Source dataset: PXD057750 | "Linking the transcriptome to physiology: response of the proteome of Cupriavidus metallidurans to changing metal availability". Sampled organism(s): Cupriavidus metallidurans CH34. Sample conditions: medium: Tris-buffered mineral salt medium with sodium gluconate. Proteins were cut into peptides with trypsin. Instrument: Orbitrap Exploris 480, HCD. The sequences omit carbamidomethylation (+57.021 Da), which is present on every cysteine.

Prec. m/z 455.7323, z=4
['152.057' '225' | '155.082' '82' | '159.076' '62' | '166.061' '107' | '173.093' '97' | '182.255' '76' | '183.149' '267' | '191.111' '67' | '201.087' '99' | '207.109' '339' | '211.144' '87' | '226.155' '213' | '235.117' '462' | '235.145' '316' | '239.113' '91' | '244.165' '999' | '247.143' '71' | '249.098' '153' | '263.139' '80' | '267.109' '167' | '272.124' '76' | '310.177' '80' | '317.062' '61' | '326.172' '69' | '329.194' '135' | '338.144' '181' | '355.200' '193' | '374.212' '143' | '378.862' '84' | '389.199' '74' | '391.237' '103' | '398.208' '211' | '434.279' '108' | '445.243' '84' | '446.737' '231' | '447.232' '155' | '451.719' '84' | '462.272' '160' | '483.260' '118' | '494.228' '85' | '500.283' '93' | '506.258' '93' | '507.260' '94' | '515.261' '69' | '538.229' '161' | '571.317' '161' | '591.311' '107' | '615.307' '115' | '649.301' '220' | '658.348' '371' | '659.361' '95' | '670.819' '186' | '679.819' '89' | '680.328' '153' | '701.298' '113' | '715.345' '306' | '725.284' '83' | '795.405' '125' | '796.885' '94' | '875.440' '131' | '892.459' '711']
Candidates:
1. KVYAEAEHPHSAQQPK (prob. 99%)
Chemical formula: C80H122N24O25 | From protein: Large ribosomal subunit protein uL13 (rplM, Q1LRD0) | Protein positions: 123-138 | Organism: Cupriavidus metallidurans | Specificity: one end was not made by the enzyme | Order not fixed by the main ion series: K1-V2, A6-E7, P15-K16
Matched peaks:
m/z 244.165: y2
m/z 892.459: y8
m/z 235.117: int. HP
m/z 658.348: y6
m/z 235.145: int. VY-CO
m/z 715.345: y13++
m/z 446.737: y8++
m/z 649.301: int. PHSAQQ
m/z 226.155: y2-H2O
m/z 398.208: y7++
m/z 355.200: y3-NH3
m/z 670.819: y12-H2O++
m/z 338.144: int. AEH
m/z 267.109: int. EH
m/z 571.317: y5
m/z 462.272: b4
m/z 249.098: int. EH-H2O
m/z 374.212: b3-NH3
m/z 875.440: y8-NH3
m/z 795.405: y7
m/z 483.260: y4-NH3
m/z 615.307: y11++
m/z 434.279: a4
m/z 591.311: b5
m/z 391.237: b3
m/z 201.087: int. AE
m/z 173.093: int. AE-CO
m/z 796.885: y14++
m/z 506.258: y9-H2O++
m/z 500.283: y4
m/z 239.113: int. EH-CO
m/z 679.819: y12++
m/z 211.144: b2-NH3
m/z 445.243: b4-NH3
m/z 263.139: int. VY
m/z 272.124: int. AEA
m/z 389.199: y7-H2O++
m/z 515.261: y9++
m/z 159.076: int. SA